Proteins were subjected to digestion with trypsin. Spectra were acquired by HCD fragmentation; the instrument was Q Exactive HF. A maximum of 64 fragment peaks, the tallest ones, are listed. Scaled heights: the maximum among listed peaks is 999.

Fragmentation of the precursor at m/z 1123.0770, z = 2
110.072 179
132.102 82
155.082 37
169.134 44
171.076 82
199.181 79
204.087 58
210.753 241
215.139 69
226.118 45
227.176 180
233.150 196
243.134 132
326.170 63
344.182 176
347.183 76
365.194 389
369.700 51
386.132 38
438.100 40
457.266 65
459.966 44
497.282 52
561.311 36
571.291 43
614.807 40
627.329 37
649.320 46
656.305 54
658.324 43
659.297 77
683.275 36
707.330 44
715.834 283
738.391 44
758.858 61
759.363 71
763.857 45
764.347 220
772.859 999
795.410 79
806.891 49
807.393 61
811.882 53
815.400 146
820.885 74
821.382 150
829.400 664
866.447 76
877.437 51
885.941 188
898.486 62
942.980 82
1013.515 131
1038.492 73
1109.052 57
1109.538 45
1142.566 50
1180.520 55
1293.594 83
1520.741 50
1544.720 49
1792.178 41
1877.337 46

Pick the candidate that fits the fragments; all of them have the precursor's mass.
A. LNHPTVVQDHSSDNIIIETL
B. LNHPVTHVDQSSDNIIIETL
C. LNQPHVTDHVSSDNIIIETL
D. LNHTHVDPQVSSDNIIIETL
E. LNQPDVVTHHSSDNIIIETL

B, LNHPVTHVDQSSDNIIIETL. Matched b and y ions: 11 for A, 14 for B, 10 for C, 11 for D and 10 for E.

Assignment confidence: very high, 99%
Fragment ions: 772.86 b14^2+, 829.40 b15^2+, 365.19 b3, 715.83 b13^2+, 764.35 b14-NH3^2+, 233.15 y2, 885.94 b16^2+, 227.18 internal II, 110.07 imm H, 344.18 y3-H2O, 243.13 internal IE, 1013.52 b9, 132.10 y1, 199.18 internal II-CO, 347.18 b3-H2O, 820.89 b15-NH3^2+, 215.14 y2-H2O, 457.27 y4-H2O, 898.49 b8, 877.44 b16-NH3^2+, 1544.72 b14, 649.32 b12-H2O^2+, 763.86 b14-H2O^2+, 707.33 b13-NH3^2+, 658.32 b12^2+, 571.29 b10^2+, 614.81 b11^2+, 561.31 b5